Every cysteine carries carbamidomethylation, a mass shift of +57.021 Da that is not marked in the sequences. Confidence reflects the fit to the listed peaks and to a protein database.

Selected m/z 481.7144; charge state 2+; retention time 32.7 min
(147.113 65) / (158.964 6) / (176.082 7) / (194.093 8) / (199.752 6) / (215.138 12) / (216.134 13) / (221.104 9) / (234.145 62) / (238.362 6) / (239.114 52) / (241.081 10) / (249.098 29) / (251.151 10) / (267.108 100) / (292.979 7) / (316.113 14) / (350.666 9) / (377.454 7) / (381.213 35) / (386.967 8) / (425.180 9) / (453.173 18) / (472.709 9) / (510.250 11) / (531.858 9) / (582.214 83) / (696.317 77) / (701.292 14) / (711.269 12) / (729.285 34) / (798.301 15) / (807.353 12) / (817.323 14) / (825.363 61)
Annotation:
- y1+ +K, 147.113
- y2+ +S, 234.145
- y3+ +F, 381.213
- y4+ +E, 510.250
- y6+ +GE, 696.317
- y7+ +E, 825.363
- b2+ +HE, 267.108
- b4+ +GE, 453.173
- b5+ +E, 582.214
- b6+ +F, 729.285
- y2-H2O+, 216.134
- y7-H2O+, 807.353
- b2-H2O+, 249.098
- b6-H2O+, 711.269
- b7-H2O+, 798.301
- a2+, 239.114
- a4+, 425.180
- a6+, 701.292
- precursor-H2O++, 472.709
- EGE internal, 316.113
Proposed peptide: HEGEEFSK (0.99)
Modified residues: none
Formula: C41H59N11O16
Monoisotopic mass: 961.4141 Da
Precursor mass error: +0.1 ppm
Matched intensity: 85%
Bonds covered: 6 of 7
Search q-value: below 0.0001
Protein: CusA/CzcA family heavy metal efflux RND transporter (B9G79_08060, A0A1Z3N7U2)
Protein's organism: Bdellovibrio bacteriovorus
Precursor neutral mass: 961.414 Da

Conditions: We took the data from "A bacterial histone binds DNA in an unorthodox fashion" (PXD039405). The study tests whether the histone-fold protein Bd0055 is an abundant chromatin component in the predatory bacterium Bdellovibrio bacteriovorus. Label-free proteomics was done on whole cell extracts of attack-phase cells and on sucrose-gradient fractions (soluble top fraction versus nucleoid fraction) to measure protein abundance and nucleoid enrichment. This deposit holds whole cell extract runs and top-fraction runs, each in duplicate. Sample details: organism: Bdellovibrio bacteriovorus; material: cells; extract: whole cell extract; method: Q Exactive, HCD, 120 min gradient. The protein sample was treated with trypsin for digestion. The spectra were recorded with HCD fragmentation.